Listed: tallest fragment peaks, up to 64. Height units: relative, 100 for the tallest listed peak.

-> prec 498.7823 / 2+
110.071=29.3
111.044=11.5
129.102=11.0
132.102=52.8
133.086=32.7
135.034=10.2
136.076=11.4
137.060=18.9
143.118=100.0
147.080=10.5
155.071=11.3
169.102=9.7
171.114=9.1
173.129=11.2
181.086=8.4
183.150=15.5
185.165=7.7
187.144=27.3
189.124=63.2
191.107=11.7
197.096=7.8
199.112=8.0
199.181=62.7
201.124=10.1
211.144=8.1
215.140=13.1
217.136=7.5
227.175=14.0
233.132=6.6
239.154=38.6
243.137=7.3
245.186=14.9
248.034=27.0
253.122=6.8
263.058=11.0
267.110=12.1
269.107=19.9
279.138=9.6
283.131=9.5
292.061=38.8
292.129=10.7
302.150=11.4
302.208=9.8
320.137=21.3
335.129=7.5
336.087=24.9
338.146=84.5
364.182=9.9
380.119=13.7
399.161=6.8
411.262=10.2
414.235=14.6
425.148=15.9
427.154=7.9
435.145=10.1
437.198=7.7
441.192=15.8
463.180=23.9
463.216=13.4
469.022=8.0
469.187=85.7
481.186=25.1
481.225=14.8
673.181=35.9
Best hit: AEHMLILGI
Estimated probability: 0.98
Modifications: none | Chemical formula: C45H77N11O12S | Monoisotopic mass: 995.5474 Da | Measured neutral mass: 995.550 Da | Order taken from the database: A1-H3
Interpreted peaks:
110.071=29.3 <imm. H>
111.044=11.5 <unknown>
129.102=11.0 <unknown>
132.102=52.8 <y1>
133.086=32.7 <unknown>
135.034=10.2 <unknown>
136.076=11.4 <unknown>
137.060=18.9 <unknown>
143.118=100.0 <unknown>
147.080=10.5 <unknown>
155.071=11.3 <unknown>
169.102=9.7 <unknown>
171.114=9.1 <y2-H2O>
173.129=11.2 <unknown>
181.086=8.4 <unknown>
183.150=15.5 <unknown>
185.165=7.7 <unknown>
187.144=27.3 <unknown>
189.124=63.2 <y2>
191.107=11.7 <unknown>
197.096=7.8 <unknown>
199.112=8.0 <unknown>
199.181=62.7 <unknown>
201.124=10.1 <unknown>
211.144=8.1 <unknown>
215.140=13.1 <unknown>
217.136=7.5 <unknown>
227.175=14.0 <unknown>
233.132=6.6 <unknown>
239.154=38.6 <unknown>
243.137=7.3 <unknown>
245.186=14.9 <unknown>
248.034=27.0 <unknown>
253.122=6.8 <unknown>
263.058=11.0 <unknown>
267.110=12.1 <unknown>
269.107=19.9 <unknown>
279.138=9.6 <unknown>
283.131=9.5 <unknown>
292.061=38.8 <unknown>
292.129=10.7 <unknown>
302.150=11.4 <unknown>
302.208=9.8 <y3>
320.137=21.3 <b3-H2O>
335.129=7.5 <unknown>
336.087=24.9 <unknown>
338.146=84.5 <b3>
364.182=9.9 <unknown>
380.119=13.7 <unknown>
399.161=6.8 <unknown>
411.262=10.2 <unknown>
414.235=14.6 <unknown>
425.148=15.9 <unknown>
427.154=7.9 <unknown>
435.145=10.1 <unknown>
437.198=7.7 <unknown>
441.192=15.8 <a4>
463.180=23.9 <unknown>
463.216=13.4 <unknown>
469.022=8.0 <unknown>
469.187=85.7 <b4>
481.186=25.1 <unknown>
481.225=14.8 <unknown>
673.181=35.9 <unknown>

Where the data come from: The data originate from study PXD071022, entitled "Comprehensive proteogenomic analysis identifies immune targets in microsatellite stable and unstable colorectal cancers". The sample is from Homo sapiens. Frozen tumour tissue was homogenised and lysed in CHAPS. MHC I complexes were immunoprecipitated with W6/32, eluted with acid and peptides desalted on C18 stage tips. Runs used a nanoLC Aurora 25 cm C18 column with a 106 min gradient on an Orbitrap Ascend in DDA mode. Sample details: material: primary tumor tissue (large intestine); clinical group: mucinous adenocarcinoma; extract: HLA class I peptides (W6/32 immunoprecipitation). No protease digestion was performed before the peptides were measured. Instrument: Orbitrap Ascend.